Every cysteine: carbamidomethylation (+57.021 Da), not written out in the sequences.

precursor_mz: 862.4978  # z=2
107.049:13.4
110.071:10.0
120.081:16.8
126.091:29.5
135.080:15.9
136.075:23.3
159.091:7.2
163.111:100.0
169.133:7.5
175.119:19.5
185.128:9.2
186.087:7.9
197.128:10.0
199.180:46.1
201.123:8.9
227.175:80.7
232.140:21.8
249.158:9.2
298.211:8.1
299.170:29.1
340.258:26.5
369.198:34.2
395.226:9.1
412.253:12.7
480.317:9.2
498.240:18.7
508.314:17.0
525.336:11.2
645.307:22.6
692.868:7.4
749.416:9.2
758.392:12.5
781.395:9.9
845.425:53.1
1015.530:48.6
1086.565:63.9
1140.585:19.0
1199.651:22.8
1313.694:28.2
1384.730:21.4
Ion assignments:
175.119 y1 +R
232.140 y2 +G
369.198 y3 +H
498.240 y4 +E
645.307 y5 +F
758.392 y6 +L
845.425 y7 +S
1015.530 y8 +K(+42.01)
1086.565 y9 +A
1199.651 y10 +L
1313.694 y11 +N
1384.730 y12 +A
692.868 y12++
749.416 y13++ +L
227.175 b2 +LL
340.258 b3 +L
525.336 b5 +AN
508.314 b5-NH3
199.180 a2
185.128 internal LA
186.087 internal AN
201.123 internal SL
298.211 internal LLA
299.170 internal LAN
412.253 internal LLAN
110.071 immonium H
120.081 immonium F
126.091 immonium K(ac)-NH3
Assignment: LLLANLAK(+42.01)SLFEHGR [99%]
PTMs: acetylation on K8
Mass error: +1.7 ppm
Bond coverage: 13 of 14
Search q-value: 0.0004
Protein: Large ribosomal subunit protein bL17 (rplQ, O86775)
Taxon: Streptomyces coelicolor

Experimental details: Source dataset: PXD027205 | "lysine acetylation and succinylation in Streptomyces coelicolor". Taxonomy: Streptomyces coelicolor. Mycelium from TSB with 50 mM glucose was lysed in urea buffer with deacetylase inhibitors, TCA-precipitated and trypsin-digested. Acetyl- or succinyl-lysine peptides were enriched with antibody beads and run by nanoLC-MS/MS, data-dependent top 20, on a Q Exactive Orbitrap. Recorded for this sample: strain: M145; material: mycelium cells; medium: TSB with 50 mM glucose; time: log phase, 2 days. The digesting enzyme was trypsin. Fragmentation by HCD; spectra measured on Q Exactive HF-X.